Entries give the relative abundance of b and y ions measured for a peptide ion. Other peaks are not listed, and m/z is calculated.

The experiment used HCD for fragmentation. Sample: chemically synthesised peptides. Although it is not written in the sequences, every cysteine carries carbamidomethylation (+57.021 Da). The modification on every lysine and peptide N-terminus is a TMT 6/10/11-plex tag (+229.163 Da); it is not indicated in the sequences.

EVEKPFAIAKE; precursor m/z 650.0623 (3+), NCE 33
472.7945:999 [b4++]  630.3737:919 [b7++]  1004.5978:759 [y7]  686.9156:609 [b8++]  681.4315:500 [y8++]
795.4870:480 [y10++]  576.3555:410 [y3]  594.8551:410 [b6++]  587.3238:380 [b3]  689.4395:360 [y4]
722.4342:350 [b9++]  359.2128:330 [b1]  760.4766:310 [y5]  505.3183:200 [y2]  458.2812:180 [b2]
745.9528:170 [y9++]  907.5450:90 [y6]  1372.8241:70 [b8]

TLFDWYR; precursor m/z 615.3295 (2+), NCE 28
706.3973:999 [b4]  524.2616:839 [y3]  175.1190:300 [y1]  892.4766:210 [b5]  331.2179:110 [b1]
444.3019:90 [b2]  1055.5399:90 [b6]  591.3704:80 [b3]  899.4410:80 [y6]  786.3569:50 [y5]
338.1823:30 [y2]  639.2885:30 [y4]

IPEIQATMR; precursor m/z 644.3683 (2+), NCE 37
945.4822:999 [y8]  343.2543:450 [b1]  175.1190:190 [y1]  569.3496:130 [b3]  719.3868:130 [y6]
682.4337:70 [b4]  810.4922:60 [b5]  881.5294:40 [b6]  982.5771:40 [b7]  478.2442:30 [y4]
606.3028:30 [y5]  848.4294:30 [y7]  306.1594:20 [y2]  473.2448:20 [y8++]  407.2071:10 [y3]

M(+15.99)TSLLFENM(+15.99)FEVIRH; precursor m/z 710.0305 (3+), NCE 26
791.4534:999 [b5]  678.3694:689 [b4]  156.0768:619 [y1]  800.4413:559 [y6]  312.1779:480 [y2]
653.3729:480 [y5]  531.2635:390 [y8++]  938.5219:370 [b6]  524.3303:350 [y4]  987.0073:330 [b14++]
425.2619:310 [y3]  1067.5645:260 [b7]  669.3190:230 [y10++]  1061.5197:230 [y8]  947.4767:170 [y7]
595.7848:160 [y9++]  474.2420:120 [y7++]  565.2853:120 [b3]  1190.5623:120 [y9]  1181.6074:100 [b8]
400.7243:70 [y6++]  1337.6307:60 [y10]  725.8610:40 [y11++]  377.2056:30 [b1]  1328.6428:30 [b9]

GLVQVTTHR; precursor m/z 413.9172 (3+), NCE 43
400.2757:999 [b2]  287.1917:420 [b1]  499.3441:420 [b3]  175.1190:340 [y1]  514.2732:230 [y4]
413.2256:130 [y3]  627.4027:110 [b4]  312.1779:100 [y2]  613.3416:90 [y5]  156.5926:20 [y2++]
207.1164:20 [y3++]  741.4002:10 [y6]

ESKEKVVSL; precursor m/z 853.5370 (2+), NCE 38
694.9395:999 [b6++]  744.4736:909 [b7++]  645.4053:649 [b5++]  787.9897:440 [b8++]  674.4342:270 [y8++]
932.5453:220 [b4]  774.5287:200 [y5]  359.2128:190 [b1]  803.5027:90 [b3]  903.5712:80 [y6]
1347.8612:80 [y8]  446.2448:50 [b2]  466.7763:50 [b4++]  630.9182:40 [y7++]  219.1339:20 [y2]

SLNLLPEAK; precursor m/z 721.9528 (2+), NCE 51
544.3292:999 [b3]  317.2022:829 [b1]  430.2863:480 [b2]  447.3128:180 [y2]  376.2757:140 [y1]
657.4133:110 [b4]  673.4082:100 [y4]  576.3555:50 [y3]  770.4974:10 [b5]

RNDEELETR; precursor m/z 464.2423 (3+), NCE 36
308.1742:999 [b3++]  276.1666:759 [y2]  437.2168:500 [b5++]  558.2802:460 [b7++]  776.3785:300 [y6]
518.2933:280 [y4]  175.1190:270 [y1]  493.7589:230 [b6++]  405.2092:220 [y3]  647.3359:210 [y5]
372.6955:160 [b4++]  873.4264:110 [b5]  250.6608:90 [b2++]  608.8040:90 [b8++]  193.6393:70 [b1++]
891.4054:50 [y7]  386.2713:20 [b1]  615.3412:10 [b3]  986.5104:10 [b6]  1005.4484:10 [y8]

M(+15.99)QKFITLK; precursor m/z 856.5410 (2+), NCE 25
376.2757:999 [y1]  590.4075:699 [y3]  1336.8063:500 [b7]  489.3598:420 [y2]  1122.6746:310 [b5]
850.5599:260 [y5]  668.4418:230 [y7++]  377.2056:180 [b1]  703.4915:180 [y4]  612.3647:170 [b6++]
862.5221:170 [b3]  1223.7223:160 [b6]  1335.8765:150 [y7]  1009.5905:120 [b4]  604.4125:90 [y6++]
1207.8179:90 [y6]  561.8409:80 [b5++]  505.2642:60 [b2]

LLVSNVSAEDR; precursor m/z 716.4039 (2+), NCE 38
175.1190:999 [y1]  343.2543:819 [b1]  456.3383:669 [b2]  290.1459:490 [y2]  555.4067:370 [b3]
756.4817:370 [b5]  1089.5535:290 [y10]  877.4010:250 [y8]  976.4694:200 [y9]  642.4388:170 [b4]
1257.6888:130 [b10]  855.5501:110 [b6]  577.2576:100 [y5]  942.5822:90 [b7]  790.3690:80 [y7]
676.3260:70 [y6]  490.2256:50 [y4]  419.1885:40 [y3]  1142.6619:40 [b9]  1013.6193:30 [b8]

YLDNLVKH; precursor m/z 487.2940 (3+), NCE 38
156.0768:999 [y1]  513.3347:969 [y2]  735.3875:869 [b4]  621.3445:849 [b3]  393.2336:310 [b1]
506.3176:240 [b2]  612.4031:240 [y3]  848.4716:240 [b5]  257.1710:160 [y2++]  652.9026:160 [b7++]
306.7052:70 [y3++]  947.5400:50 [b6]  420.2687:40 [y5++]  363.2472:30 [y4++]  725.4871:20 [y4]
954.5570:10 [y6]